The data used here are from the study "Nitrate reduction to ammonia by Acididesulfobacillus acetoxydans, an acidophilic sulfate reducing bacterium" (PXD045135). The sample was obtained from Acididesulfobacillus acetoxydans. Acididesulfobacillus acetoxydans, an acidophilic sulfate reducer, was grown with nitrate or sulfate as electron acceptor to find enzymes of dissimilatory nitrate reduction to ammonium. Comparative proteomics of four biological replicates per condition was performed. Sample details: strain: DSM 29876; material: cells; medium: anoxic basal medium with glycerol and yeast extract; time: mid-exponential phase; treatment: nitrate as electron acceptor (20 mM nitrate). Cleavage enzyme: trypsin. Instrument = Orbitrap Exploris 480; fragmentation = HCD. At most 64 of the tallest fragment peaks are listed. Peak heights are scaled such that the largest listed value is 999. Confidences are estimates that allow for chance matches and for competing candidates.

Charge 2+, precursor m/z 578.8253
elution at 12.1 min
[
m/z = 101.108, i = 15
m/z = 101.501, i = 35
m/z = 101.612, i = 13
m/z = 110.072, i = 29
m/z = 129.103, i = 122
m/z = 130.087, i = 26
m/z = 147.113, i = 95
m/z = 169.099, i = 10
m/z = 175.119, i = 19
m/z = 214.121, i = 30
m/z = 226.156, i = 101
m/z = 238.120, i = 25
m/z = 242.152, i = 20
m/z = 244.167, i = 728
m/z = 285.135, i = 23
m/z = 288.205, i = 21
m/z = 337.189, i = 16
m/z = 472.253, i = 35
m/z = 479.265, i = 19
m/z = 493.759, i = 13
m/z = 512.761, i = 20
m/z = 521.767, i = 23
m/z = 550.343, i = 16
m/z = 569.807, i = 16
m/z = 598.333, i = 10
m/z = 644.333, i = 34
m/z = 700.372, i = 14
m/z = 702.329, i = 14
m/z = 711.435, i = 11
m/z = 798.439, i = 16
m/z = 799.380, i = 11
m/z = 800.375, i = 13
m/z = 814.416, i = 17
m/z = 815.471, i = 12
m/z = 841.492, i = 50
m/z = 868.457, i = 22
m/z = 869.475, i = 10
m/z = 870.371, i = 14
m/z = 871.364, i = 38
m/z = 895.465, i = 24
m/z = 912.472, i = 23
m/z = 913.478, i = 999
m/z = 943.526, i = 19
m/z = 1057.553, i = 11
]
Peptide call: VNIDRLSDPK
Confidence: confident
Also possible: n/a
Modifications: none; Calculated mass: 1155.6248 Da; Error: +9.7 ppm; Matched intensity: 78%; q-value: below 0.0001; Protein match: Glutathione-binding protein GsiB (DEACI_1382, A0A8S0WN53); Position in protein: 124-133; Organism: Acididesulfobacillus acetoxydans; Measured neutral mass: 1155.636 Da
Fragment matches: 913.478 b8, 244.167 y2, 129.103 y1-18, 226.156 y2-18, 147.113 y1, 472.253 internal DRLS, 214.121 b2, 130.087 y1-17, 895.465 b8-18, 943.526 y8, 101.108 imm. K, 598.333 b5